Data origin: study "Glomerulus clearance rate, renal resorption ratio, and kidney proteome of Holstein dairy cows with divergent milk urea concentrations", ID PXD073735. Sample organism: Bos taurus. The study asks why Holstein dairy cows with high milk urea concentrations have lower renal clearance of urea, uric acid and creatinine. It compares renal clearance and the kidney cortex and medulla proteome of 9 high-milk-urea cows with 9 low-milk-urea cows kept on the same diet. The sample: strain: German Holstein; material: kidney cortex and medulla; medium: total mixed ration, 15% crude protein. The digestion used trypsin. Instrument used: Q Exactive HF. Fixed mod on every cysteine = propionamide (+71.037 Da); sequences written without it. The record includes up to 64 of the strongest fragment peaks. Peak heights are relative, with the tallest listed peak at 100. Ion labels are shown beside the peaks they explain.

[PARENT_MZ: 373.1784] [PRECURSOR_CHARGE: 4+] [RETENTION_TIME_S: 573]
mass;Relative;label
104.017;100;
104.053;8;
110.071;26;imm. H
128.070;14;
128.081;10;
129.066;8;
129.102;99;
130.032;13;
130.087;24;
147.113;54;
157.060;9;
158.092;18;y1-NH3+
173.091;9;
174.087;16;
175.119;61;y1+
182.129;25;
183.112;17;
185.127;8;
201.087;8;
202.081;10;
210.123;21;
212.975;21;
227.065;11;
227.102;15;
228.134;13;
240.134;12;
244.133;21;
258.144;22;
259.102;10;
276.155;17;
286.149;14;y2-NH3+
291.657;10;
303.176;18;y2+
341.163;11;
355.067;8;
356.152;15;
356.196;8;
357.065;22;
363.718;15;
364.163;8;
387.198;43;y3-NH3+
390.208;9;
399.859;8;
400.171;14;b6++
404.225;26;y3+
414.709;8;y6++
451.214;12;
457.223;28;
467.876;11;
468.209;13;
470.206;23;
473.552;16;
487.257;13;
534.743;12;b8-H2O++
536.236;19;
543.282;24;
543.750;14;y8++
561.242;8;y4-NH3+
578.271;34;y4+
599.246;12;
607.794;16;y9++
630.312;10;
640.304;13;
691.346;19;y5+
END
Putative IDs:
#1 CTKEEHLCTQR (confidence 99%)
Modified residues: only the fixed ones
Elemental formula: C59H100N20O21S2
Monoisotopic mass: 1488.6813 Da
Error: +2.1 ppm
Bond coverage: 8 of 10
Neutral mass: 1488.684 Da
Stretches of unproven order: C1-T2